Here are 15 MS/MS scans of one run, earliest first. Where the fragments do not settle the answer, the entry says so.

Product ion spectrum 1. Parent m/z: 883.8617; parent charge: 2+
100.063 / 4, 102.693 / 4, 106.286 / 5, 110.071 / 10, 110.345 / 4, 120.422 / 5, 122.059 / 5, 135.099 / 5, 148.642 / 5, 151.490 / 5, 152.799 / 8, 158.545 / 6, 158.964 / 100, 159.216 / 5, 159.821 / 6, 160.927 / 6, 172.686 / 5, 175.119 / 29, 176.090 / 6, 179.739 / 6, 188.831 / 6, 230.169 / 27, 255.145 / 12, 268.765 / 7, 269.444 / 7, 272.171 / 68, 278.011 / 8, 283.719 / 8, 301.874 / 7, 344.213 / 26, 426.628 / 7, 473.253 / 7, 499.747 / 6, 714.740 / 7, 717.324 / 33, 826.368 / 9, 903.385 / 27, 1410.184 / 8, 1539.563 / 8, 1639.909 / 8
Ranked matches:
* (tmt)-NEEDEGHSNSS(ph)PR 80%
* (tmt)-NEEDEGHS(ph)NSSPR 10%
* (tmt)-NEEDEGHSNS(ph)SPR 5%
Protein's organism: Homo sapiens
Fragment assignments, taking the likeliest candidate:
* 175.119 = y1
* 272.171 = y2
* 344.213 = b1
* 473.253 = b2
* 717.324 = b4
* 903.385 = b6
* 255.145 = y2-NH3
* 110.071 = imm H
* 230.169 = whole tag

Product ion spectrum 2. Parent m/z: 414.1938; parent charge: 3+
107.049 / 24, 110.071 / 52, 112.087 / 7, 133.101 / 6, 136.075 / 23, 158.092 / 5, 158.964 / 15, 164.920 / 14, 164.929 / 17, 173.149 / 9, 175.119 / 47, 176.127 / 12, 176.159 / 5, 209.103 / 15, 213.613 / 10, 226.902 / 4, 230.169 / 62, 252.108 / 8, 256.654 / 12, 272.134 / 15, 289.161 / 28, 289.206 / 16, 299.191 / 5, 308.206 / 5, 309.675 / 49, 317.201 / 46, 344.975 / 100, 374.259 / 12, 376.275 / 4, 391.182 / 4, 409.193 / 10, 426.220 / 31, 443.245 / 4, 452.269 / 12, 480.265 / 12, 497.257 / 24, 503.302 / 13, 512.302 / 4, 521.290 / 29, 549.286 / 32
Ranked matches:
* (tmt)-SYS(ph)PAHNR 99%
Mods: a TMT 6/10/11-plex tag on the N-terminus and phosphorylation on S3
Monoisotopic mass: 1239.5600 Da
Error: -0.4 ppm
Cleavages seen: 6 of 7
Protein's organism: Homo sapiens
Fragment assignments:
* 175.119 = y1
* 289.161 = y2
* 426.220 = y3
* 213.613 = y3(2+)
* 497.257 = y4
* 317.201 = b1
* 480.265 = b2
* 158.092 = y1-NH3
* 272.134 = y2-NH3
* 409.193 = y3-NH3
* 549.286 = b3-H3PO4
* 289.206 = a1
* 452.269 = a2
* 209.103 = int(AH)
* 252.108 = int(HN)
* 110.071 = imm H
* 112.087 = imm R-NH3
* 136.075 = imm Y
* 230.169 = whole tag

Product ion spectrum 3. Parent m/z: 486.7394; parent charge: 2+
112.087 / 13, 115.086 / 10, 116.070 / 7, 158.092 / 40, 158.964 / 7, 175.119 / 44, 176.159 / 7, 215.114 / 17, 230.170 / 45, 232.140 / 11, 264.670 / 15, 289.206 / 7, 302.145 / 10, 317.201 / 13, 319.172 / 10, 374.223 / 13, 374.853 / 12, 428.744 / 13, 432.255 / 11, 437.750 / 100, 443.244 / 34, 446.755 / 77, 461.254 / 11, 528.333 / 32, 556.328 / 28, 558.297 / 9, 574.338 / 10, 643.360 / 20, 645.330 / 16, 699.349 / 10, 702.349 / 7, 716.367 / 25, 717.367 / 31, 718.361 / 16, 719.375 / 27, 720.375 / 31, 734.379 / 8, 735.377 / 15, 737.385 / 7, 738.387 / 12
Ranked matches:
* (tmt)-SGS(ph)LSGR 98%
Mods: a TMT 6/10/11-plex tag on the N-terminus and phosphorylation on S3
Monoisotopic mass: 971.4640 Da
Error: +0.2 ppm
Cleavages seen: 6 of 6
Protein's organism: Homo sapiens
Fragment assignments:
* 175.119 = y1
* 232.140 = y2
* 319.172 = y3
* 432.255 = y4
* 317.201 = b1
* 374.223 = b2
* 158.092 = y1-NH3
* 215.114 = y2-NH3
* 302.145 = y3-NH3
* 558.297 = y6-H3PO4
* 443.244 = b3-H3PO4
* 556.328 = b4-H3PO4
* 643.360 = b5-H3PO4
* 289.206 = a1
* 437.750 = p-H3PO4(2+)
* 112.087 = imm R-NH3
* 230.170 = whole tag

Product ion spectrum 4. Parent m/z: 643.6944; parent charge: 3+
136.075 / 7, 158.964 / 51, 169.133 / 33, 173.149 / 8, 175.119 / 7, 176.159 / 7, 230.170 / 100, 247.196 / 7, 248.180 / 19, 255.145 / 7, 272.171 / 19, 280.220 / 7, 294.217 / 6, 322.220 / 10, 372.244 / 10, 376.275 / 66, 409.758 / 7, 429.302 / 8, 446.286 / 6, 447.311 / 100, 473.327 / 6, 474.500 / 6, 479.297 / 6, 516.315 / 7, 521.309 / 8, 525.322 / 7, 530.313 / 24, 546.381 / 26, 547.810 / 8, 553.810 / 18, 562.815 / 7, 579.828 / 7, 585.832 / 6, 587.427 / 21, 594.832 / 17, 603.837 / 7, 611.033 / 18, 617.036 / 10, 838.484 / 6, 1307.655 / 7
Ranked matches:
* (tmt)-K(tmt)SS(ph)GTGTEPVAK(tmt) 35%
* (tmt)-K(tmt)SSGTGT(ph)EPVAK(tmt) 35%
* (tmt)-K(tmt)SSGT(ph)GTEPVAK(tmt) 15%
* (tmt)-K(tmt)S(ph)SGTGTEPVAK(tmt) 10%
Protein's organism: Homo sapiens
Fragment assignments, taking the likeliest candidate:
* 376.275 = y1
* 447.311 = y2
* 546.381 = y3
* 322.220 = y4(2+)
* 587.427 = b1
* 294.217 = b1(2+)
* 429.302 = y2-H2O
* 372.244 = b3-H3PO4(2+)
* 530.313 = b7-H3PO4(2+)
* 594.832 = b8-H3PO4(2+)
* 611.033 = p-H3PO4(3+)
* 230.170 = whole tag

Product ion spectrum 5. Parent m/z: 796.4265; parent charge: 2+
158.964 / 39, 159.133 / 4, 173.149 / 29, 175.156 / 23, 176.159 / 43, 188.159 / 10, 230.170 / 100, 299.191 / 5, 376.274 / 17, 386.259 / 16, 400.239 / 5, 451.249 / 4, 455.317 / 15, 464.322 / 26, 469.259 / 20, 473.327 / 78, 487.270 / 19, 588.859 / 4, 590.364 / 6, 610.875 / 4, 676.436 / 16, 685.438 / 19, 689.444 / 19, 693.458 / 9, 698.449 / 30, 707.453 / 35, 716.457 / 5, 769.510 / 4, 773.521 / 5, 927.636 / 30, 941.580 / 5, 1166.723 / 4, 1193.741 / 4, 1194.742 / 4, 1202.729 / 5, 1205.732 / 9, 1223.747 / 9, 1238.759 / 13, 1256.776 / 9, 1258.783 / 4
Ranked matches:
* (tmt)-S(ph)TS(ph)PK(tmt)PK(tmt) 80%
* (tmt)-ST(ph)S(ph)PK(tmt)PK(tmt) 15%
Protein's organism: Homo sapiens
Fragment assignments, taking the likeliest candidate:
* 376.274 = y1
* 473.327 = y2
* 927.636 = y4
* 464.322 = y4(2+)
* 455.317 = y2-H2O
* 400.239 = b2-H3PO4
* 230.170 = whole tag

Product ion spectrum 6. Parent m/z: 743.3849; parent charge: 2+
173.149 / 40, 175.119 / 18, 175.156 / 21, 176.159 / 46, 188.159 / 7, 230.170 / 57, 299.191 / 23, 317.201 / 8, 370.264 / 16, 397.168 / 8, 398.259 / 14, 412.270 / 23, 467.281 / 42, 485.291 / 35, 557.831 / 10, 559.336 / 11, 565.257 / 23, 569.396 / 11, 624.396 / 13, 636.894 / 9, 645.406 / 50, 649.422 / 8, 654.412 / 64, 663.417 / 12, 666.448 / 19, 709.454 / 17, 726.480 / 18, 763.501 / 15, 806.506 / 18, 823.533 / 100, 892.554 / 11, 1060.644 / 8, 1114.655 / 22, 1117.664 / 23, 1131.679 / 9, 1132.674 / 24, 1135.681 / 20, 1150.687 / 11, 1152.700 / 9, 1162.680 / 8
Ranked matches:
* (tmt)-S(ph)VS(ph)PPPK(tmt)R 99%
Mods: a TMT 6/10/11-plex tag on the N-terminus, phosphorylation on S1, phosphorylation on S3 and a TMT 6/10/11-plex tag on K7
Monoisotopic mass: 1484.7559 Da
Error: -0.5 ppm
Cleavages seen: 4 of 7
Protein's organism: Homo sapiens
Fragment assignments:
* 175.119 = y1
* 726.480 = y4
* 823.533 = y5
* 412.270 = y5(2+)
* 397.168 = b1
* 709.454 = y4-NH3
* 806.506 = y5-NH3
* 892.554 = y6-H3PO4
* 398.259 = b2-H3PO4
* 565.257 = b3-H3PO4
* 649.422 = int(PPPK(tmt))
* 230.170 = whole tag

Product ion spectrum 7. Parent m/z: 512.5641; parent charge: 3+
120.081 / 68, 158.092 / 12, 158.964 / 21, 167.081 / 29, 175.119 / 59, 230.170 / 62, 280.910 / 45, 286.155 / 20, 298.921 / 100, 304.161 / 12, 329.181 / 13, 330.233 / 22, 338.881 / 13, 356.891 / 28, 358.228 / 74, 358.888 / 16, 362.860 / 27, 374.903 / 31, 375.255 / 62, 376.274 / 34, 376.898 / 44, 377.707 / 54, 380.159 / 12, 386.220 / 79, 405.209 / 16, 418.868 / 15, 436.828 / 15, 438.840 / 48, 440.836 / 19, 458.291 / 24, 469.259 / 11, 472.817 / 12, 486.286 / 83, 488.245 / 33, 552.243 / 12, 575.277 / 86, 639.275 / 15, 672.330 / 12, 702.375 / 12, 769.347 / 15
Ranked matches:
* (tmt)-QQFS(ph)PSM(ox)TER 98%
Mods: a TMT 6/10/11-plex tag on the N-terminus, phosphorylation on S4 and oxidation on M7
Monoisotopic mass: 1534.6690 Da
Error: +1.0 ppm
Cleavages seen: 7 of 9
Protein's organism: Homo sapiens
Fragment assignments:
* 175.119 = y1
* 304.161 = y2
* 405.209 = y3
* 552.243 = y4
* 639.275 = y5
* 358.228 = b1
* 486.286 = b2
* 158.092 = y1-NH3
* 488.245 = y4-CH4SO
* 575.277 = y5-CH4SO
* 672.330 = y6-CH4SO
* 469.259 = b2-NH3
* 702.375 = b4-H3PO4
* 330.233 = a1
* 458.291 = a2
* 120.081 = imm F
* 230.170 = whole tag

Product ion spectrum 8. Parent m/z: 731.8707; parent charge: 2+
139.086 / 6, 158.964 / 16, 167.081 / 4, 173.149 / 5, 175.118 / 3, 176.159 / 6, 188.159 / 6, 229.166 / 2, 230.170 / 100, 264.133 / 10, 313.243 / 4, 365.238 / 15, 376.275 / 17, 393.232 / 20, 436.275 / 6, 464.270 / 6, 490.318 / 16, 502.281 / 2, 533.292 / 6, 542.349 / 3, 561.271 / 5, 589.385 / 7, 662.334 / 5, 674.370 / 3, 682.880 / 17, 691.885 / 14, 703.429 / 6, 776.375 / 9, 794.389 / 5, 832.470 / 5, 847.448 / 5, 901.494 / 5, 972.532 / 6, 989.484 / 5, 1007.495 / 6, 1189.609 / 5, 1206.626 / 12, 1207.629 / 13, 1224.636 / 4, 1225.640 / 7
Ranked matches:
* (tmt)-YAS(ph)ENVNK(tmt) 99%
Mods: a TMT 6/10/11-plex tag on the N-terminus, phosphorylation on S3 and a TMT 6/10/11-plex tag on K8
Monoisotopic mass: 1461.7271 Da
Error: -0.1 ppm
Cleavages seen: 7 of 7
Fragment assignments:
* 376.275 = y1
* 490.318 = y2
* 589.385 = y3
* 703.429 = y4
* 832.470 = y5
* 393.232 = b1
* 464.270 = b2
* 901.494 = y6-H3PO4
* 972.532 = y7-H3PO4
* 533.292 = b3-H3PO4
* 662.334 = b4-H3PO4
* 776.375 = b5-H3PO4
* 989.484 = b7-H3PO4
* 365.238 = a1
* 436.275 = a2
* 682.880 = p-H3PO4(2+)
* 230.170 = whole tag

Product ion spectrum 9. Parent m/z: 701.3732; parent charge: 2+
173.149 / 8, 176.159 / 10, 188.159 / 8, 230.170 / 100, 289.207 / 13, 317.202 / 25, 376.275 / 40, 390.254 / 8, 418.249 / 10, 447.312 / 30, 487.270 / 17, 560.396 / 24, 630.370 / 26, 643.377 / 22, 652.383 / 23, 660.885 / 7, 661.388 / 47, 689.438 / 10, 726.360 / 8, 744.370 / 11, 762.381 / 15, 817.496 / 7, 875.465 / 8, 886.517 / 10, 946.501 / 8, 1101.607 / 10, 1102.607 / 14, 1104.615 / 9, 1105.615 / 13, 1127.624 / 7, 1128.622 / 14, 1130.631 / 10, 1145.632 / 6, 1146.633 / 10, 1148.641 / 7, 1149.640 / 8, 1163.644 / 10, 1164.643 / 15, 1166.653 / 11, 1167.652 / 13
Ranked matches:
* (tmt)-STS(ph)QELAK(tmt) 99%
Mods: a TMT 6/10/11-plex tag on the N-terminus, phosphorylation on S3 and a TMT 6/10/11-plex tag on K8
Monoisotopic mass: 1400.7318 Da
Error: +0.0 ppm
Cleavages seen: 7 of 7
Protein's organism: Homo sapiens
Fragment assignments:
* 376.275 = y1
* 447.312 = y2
* 560.396 = y3
* 689.438 = y4
* 817.496 = y5
* 317.202 = b1
* 418.249 = b2
* 886.517 = y6-H3PO4
* 487.270 = b3-H3PO4
* 744.370 = b5-H3PO4
* 289.207 = a1
* 390.254 = a2
* 652.383 = p-H3PO4(2+)
* 230.170 = whole tag

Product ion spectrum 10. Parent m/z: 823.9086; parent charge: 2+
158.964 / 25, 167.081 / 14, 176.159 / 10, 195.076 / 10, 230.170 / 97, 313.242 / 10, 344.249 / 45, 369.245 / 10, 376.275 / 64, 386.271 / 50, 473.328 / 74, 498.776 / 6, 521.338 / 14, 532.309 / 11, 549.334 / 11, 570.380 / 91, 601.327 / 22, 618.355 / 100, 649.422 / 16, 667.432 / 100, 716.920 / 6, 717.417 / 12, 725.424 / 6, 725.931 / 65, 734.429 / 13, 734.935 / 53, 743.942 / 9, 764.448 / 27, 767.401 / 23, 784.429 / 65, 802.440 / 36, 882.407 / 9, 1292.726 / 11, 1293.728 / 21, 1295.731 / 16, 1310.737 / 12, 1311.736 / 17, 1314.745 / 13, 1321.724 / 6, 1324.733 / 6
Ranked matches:
* (tmt)-RYS(ph)PS(ph)PPPK(tmt) 99%
Mods: a TMT 6/10/11-plex tag on the N-terminus, phosphorylation on S3, phosphorylation on S5 and a TMT 6/10/11-plex tag on K9
Monoisotopic mass: 1645.8036 Da
Error: -0.6 ppm
Cleavages seen: 6 of 8
Protein's organism: Homo sapiens
Fragment assignments:
* 376.275 = y1
* 473.328 = y2
* 570.380 = y3
* 667.432 = y4
* 386.271 = b1
* 549.334 = b2
* 649.422 = y4-H2O
* 532.309 = b2-NH3
* 618.355 = b3-H3PO4
* 882.407 = b5-H3PO4
* 521.338 = a2
* 230.170 = whole tag

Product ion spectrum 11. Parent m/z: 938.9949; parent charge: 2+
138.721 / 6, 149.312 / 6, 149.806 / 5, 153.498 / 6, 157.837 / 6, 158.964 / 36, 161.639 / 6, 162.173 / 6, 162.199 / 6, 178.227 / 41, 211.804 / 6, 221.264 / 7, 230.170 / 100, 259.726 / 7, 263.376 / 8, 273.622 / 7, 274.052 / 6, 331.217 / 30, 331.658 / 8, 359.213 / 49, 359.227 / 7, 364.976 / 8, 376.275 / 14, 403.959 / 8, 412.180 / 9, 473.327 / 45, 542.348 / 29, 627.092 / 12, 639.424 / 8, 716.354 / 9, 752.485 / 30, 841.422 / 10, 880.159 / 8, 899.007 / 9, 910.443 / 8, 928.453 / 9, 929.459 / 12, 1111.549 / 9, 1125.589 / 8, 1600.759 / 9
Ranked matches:
* (tmt)-EPGEQASVPLS(ph)PK(tmt) 99%
Mods: a TMT 6/10/11-plex tag on the N-terminus, phosphorylation on S11 and a TMT 6/10/11-plex tag on K13
Monoisotopic mass: 1875.9749 Da
Error: +0.2 ppm
Cleavages seen: 5 of 12
Protein's organism: Homo sapiens
Fragment assignments:
* 376.275 = y1
* 473.327 = y2
* 359.213 = b1
* 841.422 = b6
* 928.453 = b7
* 542.348 = y3-H3PO4
* 752.485 = y5-H3PO4
* 910.443 = b7-H2O
* 331.217 = a1
* 412.180 = int(PGEQ)
* 230.170 = whole tag

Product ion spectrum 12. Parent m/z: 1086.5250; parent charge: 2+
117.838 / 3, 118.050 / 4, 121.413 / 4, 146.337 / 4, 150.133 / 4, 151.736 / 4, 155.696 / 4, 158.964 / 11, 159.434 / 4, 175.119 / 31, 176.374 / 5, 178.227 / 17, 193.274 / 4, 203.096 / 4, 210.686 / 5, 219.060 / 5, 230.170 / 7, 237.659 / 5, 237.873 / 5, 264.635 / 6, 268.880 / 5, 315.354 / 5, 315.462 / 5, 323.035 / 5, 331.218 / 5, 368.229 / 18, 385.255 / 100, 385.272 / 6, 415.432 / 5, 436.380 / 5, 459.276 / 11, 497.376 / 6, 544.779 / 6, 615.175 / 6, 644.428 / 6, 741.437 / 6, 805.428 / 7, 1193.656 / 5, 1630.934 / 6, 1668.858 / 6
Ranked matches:
* (tmt)-TQLS(ph)QGRSS(ph)PQLDPLR 40%
* (tmt)-TQLSQGRS(ph)S(ph)PQLDPLR 35%
* (tmt)-TQLS(ph)QGRS(ph)SPQLDPLR 15%
Protein's organism: Homo sapiens
Fragment assignments, taking the likeliest candidate:
* 175.119 = y1
* 385.255 = y3
* 331.218 = b1
* 459.276 = b2
* 368.229 = y3-NH3
* 230.170 = whole tag

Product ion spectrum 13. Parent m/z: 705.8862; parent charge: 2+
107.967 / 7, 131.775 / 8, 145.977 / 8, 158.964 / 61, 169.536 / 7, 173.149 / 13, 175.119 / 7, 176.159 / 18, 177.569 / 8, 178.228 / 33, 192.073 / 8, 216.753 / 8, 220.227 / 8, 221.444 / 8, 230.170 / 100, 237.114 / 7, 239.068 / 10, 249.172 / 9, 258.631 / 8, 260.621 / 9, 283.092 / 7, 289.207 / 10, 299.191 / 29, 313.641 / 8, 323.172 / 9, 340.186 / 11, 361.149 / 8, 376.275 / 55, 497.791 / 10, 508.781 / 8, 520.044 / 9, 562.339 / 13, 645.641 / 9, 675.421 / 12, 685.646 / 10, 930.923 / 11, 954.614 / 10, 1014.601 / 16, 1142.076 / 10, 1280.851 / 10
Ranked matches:
* (tmt)-S(ph)PLELGEK(tmt) 99%
Mods: a TMT 6/10/11-plex tag on the N-terminus, phosphorylation on S1 and a TMT 6/10/11-plex tag on K8
Monoisotopic mass: 1409.7573 Da
Error: +0.4 ppm
Cleavages seen: 4 of 7
Protein's organism: Homo sapiens
Fragment assignments:
* 376.275 = y1
* 562.339 = y3
* 675.421 = y4
* 1014.601 = y7
* 230.170 = whole tag

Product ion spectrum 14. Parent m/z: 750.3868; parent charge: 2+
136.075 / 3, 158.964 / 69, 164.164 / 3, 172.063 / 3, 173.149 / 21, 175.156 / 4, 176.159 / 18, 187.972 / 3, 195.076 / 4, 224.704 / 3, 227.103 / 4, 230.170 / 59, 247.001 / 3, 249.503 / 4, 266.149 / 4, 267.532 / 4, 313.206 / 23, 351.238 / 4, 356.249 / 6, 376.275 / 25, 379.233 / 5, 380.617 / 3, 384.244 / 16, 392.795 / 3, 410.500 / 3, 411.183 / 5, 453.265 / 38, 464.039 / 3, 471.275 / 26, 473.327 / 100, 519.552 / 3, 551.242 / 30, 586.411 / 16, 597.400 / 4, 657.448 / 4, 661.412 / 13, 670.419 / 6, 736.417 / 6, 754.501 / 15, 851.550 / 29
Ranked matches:
* (tmt)-T(ph)AS(ph)PPALPK(tmt) 99%
Mods: a TMT 6/10/11-plex tag on the N-terminus, phosphorylation on T1, phosphorylation on S3 and a TMT 6/10/11-plex tag on K9
Monoisotopic mass: 1498.7603 Da
Error: -0.9 ppm
Cleavages seen: 7 of 8
Protein's organism: Homo sapiens
Fragment assignments:
* 376.275 = y1
* 473.327 = y2
* 586.411 = y3
* 657.448 = y4
* 754.501 = y5
* 851.550 = y6
* 411.183 = b1
* 384.244 = b2-H3PO4
* 551.242 = b3-H3PO4
* 266.149 = int(PPA)
* 379.233 = int(PPAL)
* 230.170 = whole tag

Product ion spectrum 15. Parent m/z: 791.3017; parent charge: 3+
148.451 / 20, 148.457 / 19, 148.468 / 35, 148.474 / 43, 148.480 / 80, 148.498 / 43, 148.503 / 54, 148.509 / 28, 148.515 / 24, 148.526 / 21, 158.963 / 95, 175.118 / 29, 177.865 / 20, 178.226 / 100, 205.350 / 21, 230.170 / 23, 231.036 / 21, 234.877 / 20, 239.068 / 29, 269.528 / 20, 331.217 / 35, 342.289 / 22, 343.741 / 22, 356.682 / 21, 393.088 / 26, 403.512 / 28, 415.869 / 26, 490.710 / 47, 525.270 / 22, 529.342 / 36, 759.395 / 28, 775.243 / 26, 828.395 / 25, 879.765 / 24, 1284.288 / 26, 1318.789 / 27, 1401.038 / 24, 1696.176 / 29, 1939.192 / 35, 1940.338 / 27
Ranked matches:
* (tmt)-TSS(ph)DDES(ph)EEDEDDLLQR 40%
* (tmt)-TS(ph)S(ph)DDESEEDEDDLLQR 30%
* (tmt)-TS(ph)SDDES(ph)EEDEDDLLQR 20%
Protein's organism: Homo sapiens
Fragment assignments, taking the likeliest candidate:
* 175.118 = y1
* 529.342 = y4
* 759.395 = y6
* 331.217 = b1
* 230.170 = whole tag

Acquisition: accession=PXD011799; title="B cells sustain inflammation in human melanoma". Species of origin: Homo sapiens. The sample: material: EBV-immortalized B cells (peripheral blood and tumor-associated); extract: TiO2 phosphopeptide enrichment; fraction: 9. The proteins were cleaved with trypsin. Mass spectrometer Orbitrap Fusion Lumos, fragmentation HCD.